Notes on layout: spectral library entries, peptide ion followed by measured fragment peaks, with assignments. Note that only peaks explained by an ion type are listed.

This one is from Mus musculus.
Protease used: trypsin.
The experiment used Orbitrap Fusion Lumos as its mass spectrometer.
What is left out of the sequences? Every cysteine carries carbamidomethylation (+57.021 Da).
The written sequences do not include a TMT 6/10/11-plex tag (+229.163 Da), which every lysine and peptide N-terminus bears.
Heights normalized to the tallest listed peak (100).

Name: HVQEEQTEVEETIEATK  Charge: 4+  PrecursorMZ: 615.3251
```
m/z:187.144 | rel:21.19 | annotation:internal-TI-28;
m/z:201.124 | rel:9.28 | annotation:internal-EV-28;
m/z:213.087 | rel:27.27 | annotation:internal-TE-18;
m/z:215.139 | rel:6.71 | annotation:internal-TI;
m/z:229.118 | rel:19.48 | annotation:internal-EV;
m/z:230.170 | rel:47.78 | annotation:tag ion;
m/z:231.098 | rel:25.02 | annotation:internal-TE;
m/z:240.098 | rel:6.77 | annotation:internal-QE-18;
m/z:241.082 | rel:22.81 | annotation:internal-EE-18;
m/z:243.134 | rel:9.30 | annotation:internal-IE;
m/z:258.109 | rel:6.15 | annotation:internal-QE;
m/z:259.093 | rel:15.41 | annotation:internal-EE;
m/z:297.682 | rel:16.88 | annotation:b3^2+;
m/z:330.167 | rel:8.17 | annotation:internal-TEV;
m/z:358.161 | rel:6.63 | annotation:internal-EVE;
m/z:362.203 | rel:17.65 | annotation:b4^2+;
m/z:367.230 | rel:31.98 | annotation:b1;
m/z:376.276 | rel:87.26 | annotation:y1;
m/z:426.724 | rel:25.71 | annotation:b5^2+;
m/z:466.298 | rel:39.04 | annotation:b2;
m/z:477.324 | rel:79.98 | annotation:y2;
m/z:482.243 | rel:7.01 | annotation:b6-17^2+;
m/z:490.754 | rel:78.61 | annotation:b6^2+;
m/z:530.351 | rel:13.82 | annotation:y3-18;
m/z:532.272 | rel:100.00 | annotation:b7-18^2+;
m/z:541.278 | rel:38.26 | annotation:b7^2+;
m/z:548.361 | rel:94.34 | annotation:y3;
m/z:594.356 | rel:37.13 | annotation:b3;
m/z:596.794 | rel:52.78 | annotation:b8-18^2+;
m/z:605.800 | rel:49.49 | annotation:b8^2+;
m/z:655.332 | rel:9.06 | annotation:b9^2+;
m/z:659.393 | rel:31.98 | annotation:y4-18;
m/z:677.403 | rel:98.19 | annotation:y4;
m/z:695.403 | rel:6.45 | annotation:a4;
m/z:723.399 | rel:35.28 | annotation:b4;
m/z:790.488 | rel:11.04 | annotation:y5;
m/z:824.448 | rel:9.71 | annotation:a5;
m/z:852.441 | rel:47.58 | annotation:b5;
m/z:980.500 | rel:35.18 | annotation:b6;
m/z:1063.537 | rel:11.69 | annotation:b7-18;
m/z:1081.546 | rel:10.50 | annotation:b7;
m/z:1210.590 | rel:27.71 | annotation:b8;
m/z:1309.661 | rel:6.23 | annotation:b9
```
Estimated probability: 0.99

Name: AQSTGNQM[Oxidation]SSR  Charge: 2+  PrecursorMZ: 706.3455
```
m/z:158.093 | rel:9.83 | annotation:y1-17;
m/z:175.119 | rel:15.55 | annotation:y1;
m/z:230.171 | rel:29.22 | annotation:tag ion;
m/z:245.125 | rel:9.60 | annotation:y2-17;
m/z:262.152 | rel:5.26 | annotation:y2;
m/z:273.213 | rel:17.48 | annotation:a1;
m/z:301.208 | rel:17.13 | annotation:b1;
m/z:332.157 | rel:6.70 | annotation:y3-17;
m/z:349.184 | rel:8.11 | annotation:y3;
m/z:401.271 | rel:7.39 | annotation:a2;
m/z:429.265 | rel:8.58 | annotation:b2;
m/z:516.300 | rel:10.93 | annotation:b3;
m/z:617.347 | rel:6.37 | annotation:b4;
m/z:674.345 | rel:100.00 | annotation:precursor-64^2+;
m/z:788.410 | rel:13.65 | annotation:b6;
m/z:888.475 | rel:11.66 | annotation:a7;
m/z:916.468 | rel:12.31 | annotation:b7;
m/z:919.423 | rel:12.77 | annotation:y9-64;
m/z:1047.479 | rel:12.27 | annotation:y10-64
```
Estimated probability: 0.99

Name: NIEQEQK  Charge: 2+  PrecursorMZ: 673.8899
```
m/z:230.171 | rel:100.00 | annotation:tag ion;
m/z:258.109 | rel:4.06 | annotation:internal-EQ;
m/z:316.219 | rel:10.79 | annotation:a1;
m/z:344.214 | rel:47.29 | annotation:b1;
m/z:376.276 | rel:36.94 | annotation:y1;
m/z:429.303 | rel:18.92 | annotation:a2;
m/z:457.298 | rel:17.42 | annotation:b2;
m/z:487.308 | rel:4.66 | annotation:y2-17;
m/z:504.335 | rel:21.16 | annotation:y2;
m/z:558.346 | rel:6.87 | annotation:a3;
m/z:586.340 | rel:25.25 | annotation:b3;
m/z:615.371 | rel:2.80 | annotation:y3-18;
m/z:633.378 | rel:11.13 | annotation:y3;
m/z:665.377 | rel:5.78 | annotation:precursor-17^2+;
m/z:686.404 | rel:7.26 | annotation:a4;
m/z:714.400 | rel:17.10 | annotation:b4;
m/z:744.411 | rel:3.40 | annotation:y4-17;
m/z:761.436 | rel:10.09 | annotation:y4;
m/z:815.446 | rel:7.22 | annotation:a5;
m/z:843.442 | rel:17.55 | annotation:b5;
m/z:872.465 | rel:3.26 | annotation:y5-18;
m/z:890.479 | rel:16.21 | annotation:y5;
m/z:971.501 | rel:8.50 | annotation:b6;
m/z:1003.563 | rel:7.96 | annotation:y6
```
Estimated probability: 0.99

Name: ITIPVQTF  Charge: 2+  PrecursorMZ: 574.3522
```
m/z:120.081 | rel:13.48 | annotation:imm F;
m/z:166.087 | rel:23.57 | annotation:y1;
m/z:169.134 | rel:9.78 | annotation:internal-PV-28;
m/z:197.129 | rel:5.73 | annotation:internal-PV;
m/z:202.119 | rel:1.18 | annotation:internal-QT-28;
m/z:212.103 | rel:6.57 | annotation:internal-QT-18;
m/z:230.114 | rel:2.42 | annotation:internal-QT;
m/z:230.171 | rel:18.43 | annotation:tag ion;
m/z:249.124 | rel:5.59 | annotation:y2-18;
m/z:267.134 | rel:12.24 | annotation:y2;
m/z:315.260 | rel:8.34 | annotation:a1;
m/z:325.188 | rel:4.80 | annotation:internal-PVQ;
m/z:343.255 | rel:17.58 | annotation:b1;
m/z:377.183 | rel:3.81 | annotation:y3-18;
m/z:416.308 | rel:2.67 | annotation:a2;
m/z:426.292 | rel:8.22 | annotation:b2-18;
m/z:444.303 | rel:57.52 | annotation:b2;
m/z:529.392 | rel:15.41 | annotation:a3;
m/z:539.376 | rel:16.33 | annotation:b3-18;
m/z:557.387 | rel:100.00 | annotation:b3;
m/z:654.440 | rel:7.65 | annotation:b4;
m/z:725.513 | rel:7.21 | annotation:a5;
m/z:753.508 | rel:16.03 | annotation:b5;
m/z:853.573 | rel:1.03 | annotation:a6;
m/z:881.567 | rel:1.63 | annotation:b6
```
Estimated probability: 0.99

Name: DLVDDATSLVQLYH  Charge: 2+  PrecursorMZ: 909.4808
```
m/z:136.076 | rel:14.04 | annotation:imm Y;
m/z:156.077 | rel:100.00 | annotation:y1;
m/z:173.129 | rel:2.91 | annotation:internal-SL-28;
m/z:201.124 | rel:4.54 | annotation:internal-SL;
m/z:214.156 | rel:4.96 | annotation:internal-QL-28;
m/z:228.135 | rel:4.39 | annotation:internal-VQ;
m/z:230.171 | rel:20.28 | annotation:tag ion;
m/z:231.062 | rel:5.74 | annotation:internal-DD;
m/z:242.151 | rel:3.20 | annotation:internal-QL;
m/z:301.130 | rel:13.21 | annotation:y2-18;
m/z:319.141 | rel:22.03 | annotation:y2;
m/z:341.219 | rel:4.43 | annotation:internal-LVQ;
m/z:345.198 | rel:27.98 | annotation:b1;
m/z:430.288 | rel:8.26 | annotation:a2;
m/z:458.282 | rel:28.10 | annotation:b2;
m/z:529.356 | rel:4.80 | annotation:a3;
m/z:543.256 | rel:4.61 | annotation:y4-17;
m/z:557.350 | rel:28.78 | annotation:b3;
m/z:672.377 | rel:36.38 | annotation:b4;
m/z:769.395 | rel:4.04 | annotation:b5-18;
m/z:787.405 | rel:73.10 | annotation:b5;
m/z:858.441 | rel:26.78 | annotation:b6;
m/z:931.496 | rel:4.89 | annotation:a7;
m/z:941.478 | rel:14.05 | annotation:b7-18;
m/z:959.489 | rel:20.78 | annotation:b7;
m/z:1018.525 | rel:5.71 | annotation:a8;
m/z:1028.510 | rel:52.25 | annotation:b8-18;
m/z:1046.521 | rel:31.88 | annotation:b8;
m/z:1131.607 | rel:6.50 | annotation:a9;
m/z:1141.594 | rel:17.31 | annotation:b9-18;
m/z:1159.604 | rel:12.37 | annotation:b9;
m/z:1258.673 | rel:14.70 | annotation:b10
```
Estimated probability: 0.99